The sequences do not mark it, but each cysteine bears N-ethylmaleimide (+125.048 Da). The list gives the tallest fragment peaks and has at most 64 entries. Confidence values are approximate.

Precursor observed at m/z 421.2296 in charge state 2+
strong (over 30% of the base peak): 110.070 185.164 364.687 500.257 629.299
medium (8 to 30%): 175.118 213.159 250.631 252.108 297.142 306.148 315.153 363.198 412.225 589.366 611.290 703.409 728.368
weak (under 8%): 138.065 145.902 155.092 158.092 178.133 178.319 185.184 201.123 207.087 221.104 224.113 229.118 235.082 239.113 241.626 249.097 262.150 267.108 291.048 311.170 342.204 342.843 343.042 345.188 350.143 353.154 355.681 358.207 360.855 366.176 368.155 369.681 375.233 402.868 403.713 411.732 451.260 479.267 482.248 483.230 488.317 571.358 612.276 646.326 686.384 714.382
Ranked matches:
* LVEHTSR - 0.99
Theoretical neutral mass: 840.4454 Da; Mass error: -0.9 ppm; Backbone bonds with an ion: 6 of 6; Observed mass: 840.445 Da; Peptide ends: one end was not made by the enzyme; Residues whose order the peaks leave open: none
What each peak is:
  110.070 H immonium
  158.092 y1-NH3
  175.118 y1
  185.164 a2
  201.123 int(VE-CO)
  213.159 b2
  221.104 int(HT-H2O)
  229.118 int(VE)
  239.113 int(HT)
  241.626 y4-H2O(2+)
  249.097 int(EH-H2O)
  250.631 y4(2+)
  262.150 y2
  267.108 int(EH)
  306.148 y5-H2O(2+)
  315.153 y5(2+)
  342.204 b3
  345.188 y3-H2O
  350.143 int(EHT-H2O)
  355.681 y6-H2O(2+)
  363.198 y3
  364.687 y6(2+)
  366.176 int(VEH)
  368.155 int(EHT)
  412.225 p-H2O(2+)
  482.248 y4-H2O
  483.230 y4-NH3
  500.257 y4
  611.290 y5-H2O
  612.276 y5-NH3
  629.299 y5
  728.368 y6

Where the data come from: Species in the dataset: Yarrowia lipolytica and Rhodotorula toruloides. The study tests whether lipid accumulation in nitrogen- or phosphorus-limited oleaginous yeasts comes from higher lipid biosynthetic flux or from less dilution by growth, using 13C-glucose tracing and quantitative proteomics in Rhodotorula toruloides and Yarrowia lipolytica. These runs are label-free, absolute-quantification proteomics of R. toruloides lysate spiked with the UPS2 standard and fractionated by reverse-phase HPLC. The sample: strain: IFO0880; material: cells; method: label-free data-dependent acquisition, Orbitrap Fusion Lumos. Enzyme used for proteolysis: trypsin. The technique used to fragment the peptides was HCD.